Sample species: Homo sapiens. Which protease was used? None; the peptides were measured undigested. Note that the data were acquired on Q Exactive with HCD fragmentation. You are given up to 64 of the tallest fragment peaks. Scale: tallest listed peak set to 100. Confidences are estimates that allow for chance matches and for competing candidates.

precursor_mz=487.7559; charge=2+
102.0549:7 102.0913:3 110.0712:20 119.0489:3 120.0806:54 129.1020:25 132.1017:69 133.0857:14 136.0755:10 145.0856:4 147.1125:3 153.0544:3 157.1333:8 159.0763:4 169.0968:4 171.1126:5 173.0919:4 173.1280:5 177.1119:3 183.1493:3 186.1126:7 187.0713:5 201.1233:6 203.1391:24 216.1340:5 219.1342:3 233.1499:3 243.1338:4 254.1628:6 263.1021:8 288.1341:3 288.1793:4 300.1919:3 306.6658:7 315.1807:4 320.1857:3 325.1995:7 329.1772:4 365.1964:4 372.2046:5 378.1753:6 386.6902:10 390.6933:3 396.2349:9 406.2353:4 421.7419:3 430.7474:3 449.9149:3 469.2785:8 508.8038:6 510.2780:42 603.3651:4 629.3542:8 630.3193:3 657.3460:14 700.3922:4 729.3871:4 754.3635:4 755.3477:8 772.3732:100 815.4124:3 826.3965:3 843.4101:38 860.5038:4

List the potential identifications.
RPAANFDAI (prob. 99%)

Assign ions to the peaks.
132.1017 y1 | 203.1391 y2 | 254.1628 b2 | 325.1995 b3 | 396.2349 b4 | 510.2780 b5 | 657.3460 b6 | 329.1772 b6(2+) | 772.3732 b7 | 386.6902 b7(2+) | 843.4101 b8 | 754.3635 b7-H2O | 755.3477 b7-NH3 | 378.1753 b7-NH3(2+) | 629.3542 a6 | 815.4124 a8 | 159.0763 int(DA-CO) | 169.0968 int(PA) | 187.0713 int(DA) | 263.1021 int(FD) | 120.0806 immonium F